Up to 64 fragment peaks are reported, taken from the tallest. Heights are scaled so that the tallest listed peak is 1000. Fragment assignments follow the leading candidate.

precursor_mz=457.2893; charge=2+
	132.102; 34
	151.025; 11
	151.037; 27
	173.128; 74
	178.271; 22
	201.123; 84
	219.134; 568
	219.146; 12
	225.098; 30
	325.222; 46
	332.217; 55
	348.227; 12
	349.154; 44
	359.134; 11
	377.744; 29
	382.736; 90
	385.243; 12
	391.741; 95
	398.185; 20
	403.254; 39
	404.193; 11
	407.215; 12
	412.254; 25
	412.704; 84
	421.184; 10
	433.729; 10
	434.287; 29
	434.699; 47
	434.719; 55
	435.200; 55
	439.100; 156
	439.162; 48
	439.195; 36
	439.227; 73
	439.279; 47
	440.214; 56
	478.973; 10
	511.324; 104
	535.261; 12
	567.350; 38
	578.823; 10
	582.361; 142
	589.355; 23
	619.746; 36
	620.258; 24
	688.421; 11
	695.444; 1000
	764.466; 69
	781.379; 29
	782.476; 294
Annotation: 132.102 is y1, 219.134 is y2, 332.217 is y3, 403.254 is y4, 589.355 is y6, 688.421 is y7, 325.222 is b3, 412.254 is b4, 511.324 is b5, 582.361 is b6, 695.444 is b7, 348.227 is b7(2+), 782.476 is b8, 391.741 is b8(2+), 201.123 is y2-H2O, 385.243 is y4-H2O, 764.466 is b8-H2O, 382.736 is b8-H2O(2+), 567.350 is int PVSVAI
Match: KPVSVAISL 0.99
Modifications: none
Elemental formula: C42H76N10O12
Theoretical neutral mass: 912.5644 Da
Matched intensity: 71%
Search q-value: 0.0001
Taxon: Homo sapiens
Neutral mass: 912.564 Da
Order taken from the database: K1-P2

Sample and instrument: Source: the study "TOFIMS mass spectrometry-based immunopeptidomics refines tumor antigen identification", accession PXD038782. Sample: Homo sapiens. Recorded for this sample: extract: HLA ligand immunoaffinity purification; method: Orbitrap Fusion Lumos DDA. The analysis was done without digesting the sample with a protease. The technique used to fragment the peptides was CID.